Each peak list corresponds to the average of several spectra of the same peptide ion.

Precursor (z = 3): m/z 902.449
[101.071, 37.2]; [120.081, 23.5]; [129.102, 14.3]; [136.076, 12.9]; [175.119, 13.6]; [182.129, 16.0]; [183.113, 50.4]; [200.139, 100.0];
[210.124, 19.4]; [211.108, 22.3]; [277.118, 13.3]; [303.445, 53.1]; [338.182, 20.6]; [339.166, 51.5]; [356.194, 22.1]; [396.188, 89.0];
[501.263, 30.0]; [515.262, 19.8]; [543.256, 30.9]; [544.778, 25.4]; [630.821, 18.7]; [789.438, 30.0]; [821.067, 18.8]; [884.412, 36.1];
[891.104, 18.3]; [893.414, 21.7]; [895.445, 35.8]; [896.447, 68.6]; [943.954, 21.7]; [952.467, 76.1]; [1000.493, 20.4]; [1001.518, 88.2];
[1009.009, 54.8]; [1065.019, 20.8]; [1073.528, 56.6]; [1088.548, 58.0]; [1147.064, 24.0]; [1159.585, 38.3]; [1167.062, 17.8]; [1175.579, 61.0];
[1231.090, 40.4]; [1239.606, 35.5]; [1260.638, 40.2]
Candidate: QVQGFEINGNTGSLTASPDC[Carbamidomethyl]VINRK [high]
Molecular formula: C113H185N35O40S | Calculated monoisotopic mass: 2704.3239 Da | Matched intensity: 83% | Cleavages seen: 12 of 24
Ion assignments:
789.438,y6
1001.518,y8
501.263,y8++
1088.548,y9
544.778,y9++
1159.585,y10
1260.638,y11
630.821,y11++
895.445,y17++
952.467,y18++
1009.009,y19++
1073.528,y20++
1147.064,y21++
1175.579,y22++
1239.606,y23++
356.194,b3
129.102,y1-H2O
943.954,y18-NH3++
1000.493,y19-NH3++
1065.019,y20-NH3++
1167.062,y22-NH3++
1231.090,y23-NH3++
210.124,b2-H2O
211.108,b2-NH3
338.182,b3-H2O
339.166,b3-NH3
396.188,b4-NH3
543.256,b5-NH3
101.071,a1
200.139,a2
896.447,precursor-H2O+++
277.118,FE internal
120.081,Imm-F

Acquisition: This one is from Escherichia coli. Which fragmentation method? HCD.